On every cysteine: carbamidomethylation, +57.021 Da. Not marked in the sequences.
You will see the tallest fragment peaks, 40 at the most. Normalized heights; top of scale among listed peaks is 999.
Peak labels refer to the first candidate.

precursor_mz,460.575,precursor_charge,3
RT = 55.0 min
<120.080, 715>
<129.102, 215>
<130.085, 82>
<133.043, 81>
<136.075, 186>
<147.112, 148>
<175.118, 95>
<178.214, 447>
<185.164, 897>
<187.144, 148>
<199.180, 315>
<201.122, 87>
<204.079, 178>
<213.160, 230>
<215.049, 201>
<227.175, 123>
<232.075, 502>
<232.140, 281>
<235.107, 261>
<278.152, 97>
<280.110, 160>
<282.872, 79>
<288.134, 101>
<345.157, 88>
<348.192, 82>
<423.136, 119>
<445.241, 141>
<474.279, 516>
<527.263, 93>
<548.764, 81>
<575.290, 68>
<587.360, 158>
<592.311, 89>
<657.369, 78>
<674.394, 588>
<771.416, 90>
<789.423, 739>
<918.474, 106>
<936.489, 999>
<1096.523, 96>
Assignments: 175.118 = y1 +R, 232.140 = y2 +G, 474.279 = y3 +K(gg), 587.360 = y4 +L, 674.394 = y5 +S, 789.423 = y6 +D, 936.489 = y7 +F, 1096.523 = y8 +C, 548.764 = y8++, 213.160 = b2 +VI, 657.369 = y5-NH3, 771.416 = y6-H2O, 918.474 = y7-H2O, 185.164 = a2, 201.122 = internal-SL, 204.079 = internal-AC-CO, 232.075 = internal-AC, 345.157 = internal-IAC, 423.136 = internal-CFD, 120.080 = imm. F, 133.043 = imm. C(cam)
Interpretation: VIACFDSLK(gg)GR
Posterior probability: 99%
Other possibilities: none
Mods: a diglycine remnant of ubiquitin on K9; Calculated mass: 1378.7027 Da; Cleavages seen: 9 of 10; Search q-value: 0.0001; Measured neutral mass: 1378.703 Da; Residues the ladder does not order: V1-I2

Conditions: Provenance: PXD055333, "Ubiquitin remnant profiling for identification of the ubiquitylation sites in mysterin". Source organism: Homo sapiens. The sample: strain: HEK293T; material: cells; genotype: mysterin RING finger mutant (H4014N) overexpression; extract: K-ε-GG ubiquitin remnant peptide enrichment. Enzyme used for proteolysis: trypsin. Note that the data were acquired on Orbitrap Fusion Lumos with HCD fragmentation.